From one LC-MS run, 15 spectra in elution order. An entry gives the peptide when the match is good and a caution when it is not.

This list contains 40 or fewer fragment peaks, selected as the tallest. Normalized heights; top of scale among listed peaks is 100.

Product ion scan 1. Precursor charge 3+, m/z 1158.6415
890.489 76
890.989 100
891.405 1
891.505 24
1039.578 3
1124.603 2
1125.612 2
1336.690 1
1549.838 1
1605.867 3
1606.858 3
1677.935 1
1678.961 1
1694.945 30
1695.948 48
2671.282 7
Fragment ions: no ion series assigned
Interpretation: unassigned

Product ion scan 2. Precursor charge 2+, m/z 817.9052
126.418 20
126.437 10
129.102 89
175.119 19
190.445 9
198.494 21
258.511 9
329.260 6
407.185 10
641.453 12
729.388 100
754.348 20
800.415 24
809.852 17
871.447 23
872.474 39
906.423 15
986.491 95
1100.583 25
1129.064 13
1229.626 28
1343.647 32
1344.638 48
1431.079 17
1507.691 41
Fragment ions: no ion series assigned
Interpretation: not identified

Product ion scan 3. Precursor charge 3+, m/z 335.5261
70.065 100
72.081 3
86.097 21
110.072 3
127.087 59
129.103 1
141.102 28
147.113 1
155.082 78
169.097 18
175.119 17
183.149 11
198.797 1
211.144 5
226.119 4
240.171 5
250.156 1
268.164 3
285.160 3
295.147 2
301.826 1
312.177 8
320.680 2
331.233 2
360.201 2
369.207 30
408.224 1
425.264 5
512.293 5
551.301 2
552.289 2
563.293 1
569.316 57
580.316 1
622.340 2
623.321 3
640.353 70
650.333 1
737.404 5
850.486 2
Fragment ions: no ion series assigned
Interpretation: unknown

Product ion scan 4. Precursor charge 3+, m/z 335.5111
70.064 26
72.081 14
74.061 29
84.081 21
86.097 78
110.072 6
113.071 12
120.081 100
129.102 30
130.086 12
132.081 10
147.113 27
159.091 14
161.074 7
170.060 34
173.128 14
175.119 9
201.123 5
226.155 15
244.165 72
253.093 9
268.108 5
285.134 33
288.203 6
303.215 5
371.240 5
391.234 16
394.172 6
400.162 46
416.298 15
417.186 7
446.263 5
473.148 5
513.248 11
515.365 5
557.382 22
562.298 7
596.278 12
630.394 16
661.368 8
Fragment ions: no ion series assigned
Interpretation: no reliable match

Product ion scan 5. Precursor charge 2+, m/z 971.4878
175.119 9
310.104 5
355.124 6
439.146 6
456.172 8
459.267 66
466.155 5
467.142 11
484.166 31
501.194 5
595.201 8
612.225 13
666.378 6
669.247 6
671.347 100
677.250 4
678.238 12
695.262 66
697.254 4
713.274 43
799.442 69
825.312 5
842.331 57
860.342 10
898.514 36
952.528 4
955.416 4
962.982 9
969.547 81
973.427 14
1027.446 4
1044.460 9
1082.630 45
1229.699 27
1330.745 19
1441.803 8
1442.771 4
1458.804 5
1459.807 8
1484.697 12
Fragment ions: no ion series assigned
Interpretation: none found

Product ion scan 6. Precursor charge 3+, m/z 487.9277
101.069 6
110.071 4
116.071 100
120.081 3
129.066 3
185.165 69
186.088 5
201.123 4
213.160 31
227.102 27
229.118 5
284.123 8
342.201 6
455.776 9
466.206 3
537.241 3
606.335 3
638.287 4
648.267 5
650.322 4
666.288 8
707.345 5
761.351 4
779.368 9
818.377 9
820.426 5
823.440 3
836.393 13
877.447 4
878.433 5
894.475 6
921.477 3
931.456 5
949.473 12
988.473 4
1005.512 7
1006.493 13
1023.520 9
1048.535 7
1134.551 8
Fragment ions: no ion series assigned
Interpretation: unidentified

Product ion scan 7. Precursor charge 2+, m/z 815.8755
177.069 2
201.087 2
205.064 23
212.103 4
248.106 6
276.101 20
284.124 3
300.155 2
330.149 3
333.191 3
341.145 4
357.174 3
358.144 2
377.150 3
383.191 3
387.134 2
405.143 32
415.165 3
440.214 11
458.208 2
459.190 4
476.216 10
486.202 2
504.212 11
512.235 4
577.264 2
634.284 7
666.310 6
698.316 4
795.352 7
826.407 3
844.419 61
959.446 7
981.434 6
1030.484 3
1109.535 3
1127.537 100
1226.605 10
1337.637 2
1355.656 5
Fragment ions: no ion series assigned
Interpretation: none found

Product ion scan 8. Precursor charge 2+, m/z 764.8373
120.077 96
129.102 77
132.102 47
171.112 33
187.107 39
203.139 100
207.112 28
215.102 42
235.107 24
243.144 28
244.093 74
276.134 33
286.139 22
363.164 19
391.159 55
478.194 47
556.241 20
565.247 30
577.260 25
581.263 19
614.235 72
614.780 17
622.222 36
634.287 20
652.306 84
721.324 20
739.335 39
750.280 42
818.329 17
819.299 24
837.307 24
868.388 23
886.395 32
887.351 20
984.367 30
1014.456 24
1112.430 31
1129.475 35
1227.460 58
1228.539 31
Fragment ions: no ion series assigned
Interpretation: unassigned

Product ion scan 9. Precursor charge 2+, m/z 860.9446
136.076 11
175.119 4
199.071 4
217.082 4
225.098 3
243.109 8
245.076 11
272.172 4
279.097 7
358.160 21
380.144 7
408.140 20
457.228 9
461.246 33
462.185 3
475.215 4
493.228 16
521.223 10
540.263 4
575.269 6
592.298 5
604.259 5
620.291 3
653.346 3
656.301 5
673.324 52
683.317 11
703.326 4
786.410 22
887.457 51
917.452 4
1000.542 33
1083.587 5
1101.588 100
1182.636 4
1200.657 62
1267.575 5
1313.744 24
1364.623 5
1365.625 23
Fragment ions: no ion series assigned
Interpretation: no reliable match

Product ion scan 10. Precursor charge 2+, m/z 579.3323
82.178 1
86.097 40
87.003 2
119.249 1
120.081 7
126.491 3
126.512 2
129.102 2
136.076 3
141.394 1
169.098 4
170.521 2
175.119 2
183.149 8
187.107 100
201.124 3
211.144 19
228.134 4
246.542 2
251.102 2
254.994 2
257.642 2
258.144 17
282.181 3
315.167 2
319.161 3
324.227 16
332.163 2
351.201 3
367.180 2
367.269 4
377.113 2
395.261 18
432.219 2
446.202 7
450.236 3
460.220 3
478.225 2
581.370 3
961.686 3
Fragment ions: no ion series assigned
Interpretation: unidentified

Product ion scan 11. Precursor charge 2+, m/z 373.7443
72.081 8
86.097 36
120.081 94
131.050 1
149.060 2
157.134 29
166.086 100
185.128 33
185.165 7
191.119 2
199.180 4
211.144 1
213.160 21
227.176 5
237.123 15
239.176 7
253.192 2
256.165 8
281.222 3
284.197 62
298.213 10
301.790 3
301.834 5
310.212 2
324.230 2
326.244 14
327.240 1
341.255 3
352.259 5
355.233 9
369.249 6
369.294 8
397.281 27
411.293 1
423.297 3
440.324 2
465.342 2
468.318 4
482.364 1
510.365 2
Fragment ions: no ion series assigned
Interpretation: unknown

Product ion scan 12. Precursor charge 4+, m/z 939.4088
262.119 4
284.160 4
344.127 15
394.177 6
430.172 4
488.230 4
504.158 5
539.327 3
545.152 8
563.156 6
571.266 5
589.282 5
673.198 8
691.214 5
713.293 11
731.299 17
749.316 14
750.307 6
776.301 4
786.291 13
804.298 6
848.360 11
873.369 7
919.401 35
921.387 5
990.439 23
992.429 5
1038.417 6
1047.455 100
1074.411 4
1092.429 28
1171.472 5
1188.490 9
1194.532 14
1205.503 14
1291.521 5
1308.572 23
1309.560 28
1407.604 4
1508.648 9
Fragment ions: no ion series assigned
Interpretation: unassigned

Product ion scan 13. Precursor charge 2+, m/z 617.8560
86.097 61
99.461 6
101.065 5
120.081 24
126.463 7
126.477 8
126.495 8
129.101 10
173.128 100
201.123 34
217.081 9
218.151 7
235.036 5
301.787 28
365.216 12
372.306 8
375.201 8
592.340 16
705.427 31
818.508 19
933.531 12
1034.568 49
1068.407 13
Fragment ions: no ion series assigned
Interpretation: no peptide assigned

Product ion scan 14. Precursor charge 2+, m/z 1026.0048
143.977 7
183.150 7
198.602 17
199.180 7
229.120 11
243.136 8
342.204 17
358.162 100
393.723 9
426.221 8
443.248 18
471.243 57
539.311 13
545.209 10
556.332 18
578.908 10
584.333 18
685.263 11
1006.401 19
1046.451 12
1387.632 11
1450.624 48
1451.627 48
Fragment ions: no ion series assigned
Interpretation: none found

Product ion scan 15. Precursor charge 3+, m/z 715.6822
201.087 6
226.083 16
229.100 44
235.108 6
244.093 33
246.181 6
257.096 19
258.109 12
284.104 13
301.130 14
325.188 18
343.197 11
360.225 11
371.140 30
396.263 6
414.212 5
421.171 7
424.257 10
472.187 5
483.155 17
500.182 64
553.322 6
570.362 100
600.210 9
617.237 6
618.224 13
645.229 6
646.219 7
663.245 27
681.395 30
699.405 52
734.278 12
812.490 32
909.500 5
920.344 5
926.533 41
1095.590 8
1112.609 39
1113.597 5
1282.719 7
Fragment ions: no ion series assigned
Interpretation: unassigned

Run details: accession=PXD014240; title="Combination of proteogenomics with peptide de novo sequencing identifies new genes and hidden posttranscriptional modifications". The analysed material came from Sordaria macrospora. Sample details: strain: R19027 (wild type); genotype: wild type; genome: PRJNA391581; material: mycelium; time: 7 days; medium: BMM liquid medium; method: trypsin digestion, pH 8. The protease used was trypsin.